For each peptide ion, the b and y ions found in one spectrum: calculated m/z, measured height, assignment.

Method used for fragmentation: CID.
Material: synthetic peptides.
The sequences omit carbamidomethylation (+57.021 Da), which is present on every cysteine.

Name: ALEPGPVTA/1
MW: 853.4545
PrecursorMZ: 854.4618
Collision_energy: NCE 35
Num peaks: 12
290.171 1 y3
314.171 1 b3
387.224 3 y4
411.224 1 b4
444.245 1 y5
468.245 1 b5
541.298 100 y6
565.298 1 b6
664.366 9 b7
670.341 6 y7
765.414 10 b8
783.425 1 y8

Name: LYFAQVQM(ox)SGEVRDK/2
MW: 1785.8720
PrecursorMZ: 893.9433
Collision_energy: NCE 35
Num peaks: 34
262.140 2 y2
277.155 12 b2
418.241 18 y3
424.223 18 b3
469.224 2 y8++
495.260 14 b4
517.309 39 y4
533.253 3 y9++
623.319 17 b5
646.352 17 y5
646.817 17 y11++
682.335 39 y12++
703.373 27 y6
722.387 32 b6
755.870 100 y13++
763.377 13 b13++
790.405 48 y7
820.891 21 b14++
837.401 24 y14++
850.446 23 b7
937.441 50 y8
997.481 9 b8
1065.499 83 y9
1084.513 5 b9
1141.535 3 b10
1164.568 73 y10
1270.577 22 b11
1292.626 39 y11
1363.663 23 y12
1369.646 14 b12
1510.732 11 y13
1525.747 8 b13
1640.774 13 b14
1673.795 1 y14

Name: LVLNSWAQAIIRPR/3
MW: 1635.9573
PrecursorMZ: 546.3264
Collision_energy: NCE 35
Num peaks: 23
175.119 1 y1
213.160 7 b2
271.182 1 y4++
272.172 1 y2
326.244 2 b3
363.243 1 y6++
427.272 1 y7++
428.273 1 y3
440.287 1 b4
462.791 5 y8++
527.319 3 b5
541.357 1 y4
555.830 5 y9++
599.346 8 y10++
656.368 18 y11++
712.910 100 y12++
713.398 100 b6
725.478 1 y6
762.444 4 y13++
784.435 1 b7
912.494 1 b8
983.531 1 b9
1110.653 1 y9

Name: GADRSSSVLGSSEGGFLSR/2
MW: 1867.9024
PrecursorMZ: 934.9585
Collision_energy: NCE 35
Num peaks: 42
375.235 2 y3
400.194 3 b4
437.225 1 b9++
470.230 2 y9++
487.226 2 b5
509.252 2 b11++
522.303 1 y4
555.283 1 y11++
574.258 2 b6
579.325 4 y5
617.289 3 b13++
636.346 35 y6
648.333 1 y13++
661.290 6 b7
674.310 3 b15++
691.849 3 y14++
735.365 4 y15++
760.358 15 b8
765.389 5 y7
813.416 100 y16++
847.903 3 b18++
852.421 11 y8
870.929 22 y17++
873.442 21 b9
906.448 21 y18++
939.453 2 y9
996.474 31 y10
1017.496 5 b11
1104.528 3 b12
1109.559 30 y11
1208.627 9 y12
1233.571 35 b13
1290.592 4 b14
1295.659 8 y13
1347.614 3 b15
1382.691 7 y14
1469.723 18 y15
1494.682 4 b16
1607.766 5 b17
1625.824 1 y16
1694.798 7 b18
1740.851 1 y17

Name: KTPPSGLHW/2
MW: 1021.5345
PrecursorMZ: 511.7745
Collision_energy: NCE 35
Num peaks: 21
205.097 29 y1
230.150 14 b2
256.147 1 b5++
300.150 1 y5++
327.203 2 b3
341.200 1 b7++
342.156 6 y2
348.677 3 y6++
397.203 52 y7++
409.730 22 b8++
424.255 2 b4
447.727 19 y8++
455.240 3 y3
511.287 1 b5
568.309 2 b6
599.294 6 y5
681.393 8 b7
696.346 11 y6
793.399 100 y7
818.452 20 b8
894.447 35 y8